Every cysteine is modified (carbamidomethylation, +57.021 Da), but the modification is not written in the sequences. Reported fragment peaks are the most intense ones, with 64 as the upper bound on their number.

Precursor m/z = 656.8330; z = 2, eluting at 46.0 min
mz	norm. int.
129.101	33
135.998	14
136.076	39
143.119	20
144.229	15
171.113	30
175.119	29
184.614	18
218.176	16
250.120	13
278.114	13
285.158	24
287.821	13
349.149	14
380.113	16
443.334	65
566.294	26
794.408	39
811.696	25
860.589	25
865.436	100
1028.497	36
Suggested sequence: VANYAVEIYDR
Reliability: confident
Competing matches: nothing close
Mods: none
Mass error: +4.2 ppm
Share of listed intensity explained: 62%
Bonds covered: 6 of 10
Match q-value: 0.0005
Fragment matches: 136.076: imm. Y; 143.119: a2; 171.113: b2; 175.119: y1; 250.120: internal NY-CO; 278.114: internal NY; 285.158: b3; 349.149: internal ANY; 566.294: y4; 794.408: y6; 865.436: y7; 1028.497: y8

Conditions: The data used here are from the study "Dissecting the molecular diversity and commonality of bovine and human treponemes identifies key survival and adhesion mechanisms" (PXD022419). Conditions of this sample: material: cell pellet. Proteins were digested with trypsin. Instrument = Q Exactive.